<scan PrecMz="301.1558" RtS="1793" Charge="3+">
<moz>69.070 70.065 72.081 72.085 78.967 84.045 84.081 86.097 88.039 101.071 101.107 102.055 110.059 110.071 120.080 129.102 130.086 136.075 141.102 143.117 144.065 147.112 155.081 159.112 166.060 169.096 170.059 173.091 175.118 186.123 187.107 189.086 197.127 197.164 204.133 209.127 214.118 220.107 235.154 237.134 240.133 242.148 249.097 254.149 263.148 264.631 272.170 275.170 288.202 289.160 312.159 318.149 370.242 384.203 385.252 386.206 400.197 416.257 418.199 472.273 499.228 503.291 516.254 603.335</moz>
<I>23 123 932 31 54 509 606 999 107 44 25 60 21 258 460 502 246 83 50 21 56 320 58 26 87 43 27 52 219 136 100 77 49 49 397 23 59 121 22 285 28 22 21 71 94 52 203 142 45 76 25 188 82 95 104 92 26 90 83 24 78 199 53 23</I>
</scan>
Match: VHFDQAGK
Assignment confidence: almost certain, 99%
Mods: none; Chemical formula: C40H60N12O12; Theoretical neutral mass: 900.4454 Da; Cleavages seen: 6 of 7; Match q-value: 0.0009; Observed mass: 900.446 Da
Explained peaks: 72.081 [immonium V], 84.045 [immonium Q-17], 84.081 [immonium K-17], 88.039 [immonium D], 101.071 [immonium Q], 101.107 [immonium K], 110.071 [immonium H], 120.080 [immonium F], 129.102 [y(1)-18], 130.086 [y(1)-17], 147.112 [y(1)], 186.123 [y(2)-18], 187.107 [y(2)-17], 204.133 [y(2)], 237.134 [b(2)], 275.170 [y(3)], 384.203 [b(3)], 386.206 [y(4)-17], 499.228 [b(4)]

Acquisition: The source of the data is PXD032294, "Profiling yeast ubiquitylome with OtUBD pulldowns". The sample was sourced from Saccharomyces cerevisiae. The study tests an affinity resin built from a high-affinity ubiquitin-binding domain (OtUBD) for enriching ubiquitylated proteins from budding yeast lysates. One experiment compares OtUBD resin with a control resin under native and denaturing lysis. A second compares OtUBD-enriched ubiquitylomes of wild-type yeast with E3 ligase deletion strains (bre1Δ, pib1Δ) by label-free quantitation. The sample: material: whole cell lysate, affinity pulldown eluate; medium: YPD; time: mid-exponential phase. The proteins underwent trypsin digestion. MS instrument: Q Exactive.